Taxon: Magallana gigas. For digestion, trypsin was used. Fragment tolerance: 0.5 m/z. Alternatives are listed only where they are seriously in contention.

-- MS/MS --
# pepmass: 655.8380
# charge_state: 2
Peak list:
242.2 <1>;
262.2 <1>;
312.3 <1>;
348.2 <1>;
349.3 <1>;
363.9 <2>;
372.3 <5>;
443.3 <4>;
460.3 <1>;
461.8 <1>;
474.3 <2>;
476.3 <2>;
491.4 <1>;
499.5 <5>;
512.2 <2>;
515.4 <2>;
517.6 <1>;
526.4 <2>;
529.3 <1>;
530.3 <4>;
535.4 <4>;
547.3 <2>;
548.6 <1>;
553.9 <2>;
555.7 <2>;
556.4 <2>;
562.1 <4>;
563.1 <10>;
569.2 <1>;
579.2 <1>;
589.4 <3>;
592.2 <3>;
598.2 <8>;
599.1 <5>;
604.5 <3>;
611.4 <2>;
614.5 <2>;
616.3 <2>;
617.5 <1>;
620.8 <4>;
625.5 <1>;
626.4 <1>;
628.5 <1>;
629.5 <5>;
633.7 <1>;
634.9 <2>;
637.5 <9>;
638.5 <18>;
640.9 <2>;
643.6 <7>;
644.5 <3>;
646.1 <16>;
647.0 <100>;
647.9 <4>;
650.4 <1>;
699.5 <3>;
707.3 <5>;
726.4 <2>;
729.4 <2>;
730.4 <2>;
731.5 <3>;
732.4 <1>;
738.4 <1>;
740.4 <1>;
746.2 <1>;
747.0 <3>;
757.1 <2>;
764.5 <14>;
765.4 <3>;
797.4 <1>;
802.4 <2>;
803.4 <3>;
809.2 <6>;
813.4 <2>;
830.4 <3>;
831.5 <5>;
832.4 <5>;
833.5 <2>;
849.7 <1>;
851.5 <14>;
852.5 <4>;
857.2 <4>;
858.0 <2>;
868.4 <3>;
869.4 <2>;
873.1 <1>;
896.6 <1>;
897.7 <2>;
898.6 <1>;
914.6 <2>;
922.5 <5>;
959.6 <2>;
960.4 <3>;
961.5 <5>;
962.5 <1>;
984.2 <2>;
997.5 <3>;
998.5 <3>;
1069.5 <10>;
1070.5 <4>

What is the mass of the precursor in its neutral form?
Subtract 1.00728 from the m/z and multiply the result by 2: 1309.661 Da.

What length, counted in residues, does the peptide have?
The peptide is 13 residues long.

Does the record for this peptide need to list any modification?
No modifications to list.

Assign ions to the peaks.
y7 (707.3) | y8 +G (764.5) | y9 +S (851.5) | y10 +A (922.5) | y11 +F (1069.5) | y11(2+) (535.4) | b3-NH3 (372.3) | b4-NH3 (443.3) | b5-NH3 (530.3) | p-H2O(2+) (647.0) | y8+i (765.4) | y9+i (852.5) | y11+i (1070.5)

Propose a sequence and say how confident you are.
QIFASGGSSTLSR
Assignment confidence: 99%

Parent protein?
Myosin motor domain-containing protein (A0A8W8K1C0), residues 683 to 695 (shared; other genes: 1).

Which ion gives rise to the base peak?
The identity of the m/z 647.0 peak is p-H2O(2+): the whole peptide after loss of water.